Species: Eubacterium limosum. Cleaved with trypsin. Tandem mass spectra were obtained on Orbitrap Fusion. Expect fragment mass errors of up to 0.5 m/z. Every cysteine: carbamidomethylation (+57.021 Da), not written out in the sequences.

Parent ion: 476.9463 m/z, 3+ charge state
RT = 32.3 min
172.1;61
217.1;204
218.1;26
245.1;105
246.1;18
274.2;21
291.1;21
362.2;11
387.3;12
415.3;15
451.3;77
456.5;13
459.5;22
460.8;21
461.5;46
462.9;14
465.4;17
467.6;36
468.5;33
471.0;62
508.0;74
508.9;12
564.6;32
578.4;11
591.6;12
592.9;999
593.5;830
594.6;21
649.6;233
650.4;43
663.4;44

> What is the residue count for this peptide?
Residues: 13.

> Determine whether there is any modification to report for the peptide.
No, nothing to report.

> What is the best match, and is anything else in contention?
#1 MIGIIAALKDEVR, 99%

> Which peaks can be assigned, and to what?
451.3: y8²⁺ | 508.0: y9²⁺ | 564.6: y10²⁺ | 592.9: y11²⁺ | 649.6: y12²⁺ | 245.1: b2 | 217.1: a2

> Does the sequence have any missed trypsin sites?
1, located after K9.

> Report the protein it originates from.
adenosylhomocysteine nucleosidase (B2M23_06015, A0AAC9QT05), residues 2 to 14 (shared; other genes: 2).

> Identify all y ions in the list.
y8, y9, y10, y11 and y12.

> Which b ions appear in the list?
b2.